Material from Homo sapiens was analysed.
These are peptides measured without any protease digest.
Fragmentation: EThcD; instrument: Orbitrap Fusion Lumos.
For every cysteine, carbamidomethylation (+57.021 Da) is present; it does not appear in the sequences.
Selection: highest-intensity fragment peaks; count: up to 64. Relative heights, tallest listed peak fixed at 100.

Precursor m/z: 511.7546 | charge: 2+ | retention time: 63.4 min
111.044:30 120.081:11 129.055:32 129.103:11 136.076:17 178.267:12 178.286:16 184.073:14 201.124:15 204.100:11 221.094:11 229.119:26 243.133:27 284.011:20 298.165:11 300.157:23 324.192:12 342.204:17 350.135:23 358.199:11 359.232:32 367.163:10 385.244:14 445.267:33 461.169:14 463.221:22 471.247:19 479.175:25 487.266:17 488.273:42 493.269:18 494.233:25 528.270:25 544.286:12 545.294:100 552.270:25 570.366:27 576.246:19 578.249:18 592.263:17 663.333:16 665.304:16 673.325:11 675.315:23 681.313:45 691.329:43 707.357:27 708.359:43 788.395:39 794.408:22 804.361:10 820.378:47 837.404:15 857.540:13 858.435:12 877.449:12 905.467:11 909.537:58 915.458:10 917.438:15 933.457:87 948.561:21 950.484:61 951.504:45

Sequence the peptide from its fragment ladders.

Neutral mass 1021.495 Da (precursor m/z 511.7546, 2+).

From the C-terminus, the y series, with water plus one proton (19.018) as its origin:
y? 552.270: +533.252 = a gap, left open
y? 681.313: +129.043 = E
y? 794.408: +113.095 = L/I
What is left from the last y ion to MH+: 228.09 = possibly D + L/I, or E + V, or M + P, or N + N (order not shown)

From the N-terminus, the b series, with one proton (1.007) as its origin:
b2 229.119: +228.112 = possibly D + L/I, or E + V, or M + P (order not shown)
b3 342.204: +113.085 = L/I
b4 471.247: +129.043 = E
b5 528.270: +57.023 = G
b6 691.329: +163.059 = Y
b7 820.378: +129.049 = E
b8 933.457: +113.079 = L/I
Gap between the last b ion and the whole peptide (MH+, less water): 71.03 = A

That gives [228.112 Da]LEGYELA; these steps do not settle the rest. Any L could be I.

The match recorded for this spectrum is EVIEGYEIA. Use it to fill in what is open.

EV accounts for the 228.112 gap (calc. 228.111).
Whole peptide: calculated 1021.497 Da, measured 1021.495.

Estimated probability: 0.99
Interpreted peaks:
ion	m/z
y5	552.270
y6 +E	681.313
y7 +I	794.408
z6	665.304
z8 +VI	877.449
b2 +EV	229.119
b3 +I	342.204
b4 +E	471.247
b5 +G	528.270
b6 +Y	691.329
b7 +E	820.378
b8 +I	933.457
c3 +EVI	359.232
c4 +E	488.273
c5 +G	545.294
c6 +Y	708.359
c7 +E	837.404
c8 +I	950.484
b3-H2O	324.192
b6-H2O	673.325
b8-H2O	915.458
c4-H	487.266
c5-H	544.286
c6-H	707.357
a2	201.124
a8	905.467
int GY	221.094
int IE	243.133
int IEG	300.157
int EGY	350.135
int IEGY	463.221
imm(Y)	136.076